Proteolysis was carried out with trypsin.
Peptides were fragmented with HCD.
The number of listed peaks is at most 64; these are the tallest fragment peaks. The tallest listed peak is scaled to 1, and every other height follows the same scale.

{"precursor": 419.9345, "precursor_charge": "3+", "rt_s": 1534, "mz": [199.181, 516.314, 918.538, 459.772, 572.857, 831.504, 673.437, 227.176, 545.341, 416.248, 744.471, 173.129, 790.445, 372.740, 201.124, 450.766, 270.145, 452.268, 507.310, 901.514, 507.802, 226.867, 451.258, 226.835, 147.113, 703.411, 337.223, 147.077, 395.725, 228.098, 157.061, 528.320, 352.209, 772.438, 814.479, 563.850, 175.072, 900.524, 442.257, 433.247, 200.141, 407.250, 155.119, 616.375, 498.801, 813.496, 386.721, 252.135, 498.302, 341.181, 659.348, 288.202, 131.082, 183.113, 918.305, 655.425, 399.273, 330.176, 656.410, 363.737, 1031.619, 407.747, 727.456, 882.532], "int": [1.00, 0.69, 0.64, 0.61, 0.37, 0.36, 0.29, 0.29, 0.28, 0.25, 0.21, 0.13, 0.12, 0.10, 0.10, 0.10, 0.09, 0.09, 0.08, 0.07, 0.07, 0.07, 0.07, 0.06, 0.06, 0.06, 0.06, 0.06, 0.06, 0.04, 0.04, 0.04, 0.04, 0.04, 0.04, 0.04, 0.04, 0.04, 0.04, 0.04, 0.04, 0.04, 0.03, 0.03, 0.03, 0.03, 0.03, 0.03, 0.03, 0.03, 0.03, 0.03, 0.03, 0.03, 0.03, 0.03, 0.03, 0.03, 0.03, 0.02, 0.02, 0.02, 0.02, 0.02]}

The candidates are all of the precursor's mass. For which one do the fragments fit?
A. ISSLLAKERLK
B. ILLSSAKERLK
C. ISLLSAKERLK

ILLSSAKERLK (B).

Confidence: 99%
Labelled peaks: 199.181 [a2], 516.314 [y9²⁺], 918.538 [y8], 459.772 [y8²⁺], 572.857 [y10²⁺], 831.504 [y7], 673.437 [y5], 227.176 [b2], 545.341 [y4], 744.471 [y6], 173.129 [LS-CO internal], 372.740 [y6²⁺], 201.124 [LS internal], 450.766 [y8-H2O²⁺], 507.310 [y9-H2O²⁺], 901.514 [y8-NH3], 507.802 [y9-NH3²⁺], 451.258 [y8-NH3²⁺], 147.113 [y1], 337.223 [y5²⁺], 147.077 [SS-CO internal], 157.061 [SS-H2O internal], 814.479 [y7-NH3], 563.850 [y10-H2O²⁺], 175.072 [SS internal], 900.524 [y8-H2O], 200.141 [y3-NH3²⁺], 407.250 [y7-H2O²⁺], 813.496 [y7-H2O], 183.113 [LS-H2O internal], 655.425 [y5-H2O], 399.273 [y3-NH3], 656.410 [y5-NH3], 363.737 [y6-H2O²⁺], 1031.619 [y9], 407.747 [y7-NH3²⁺]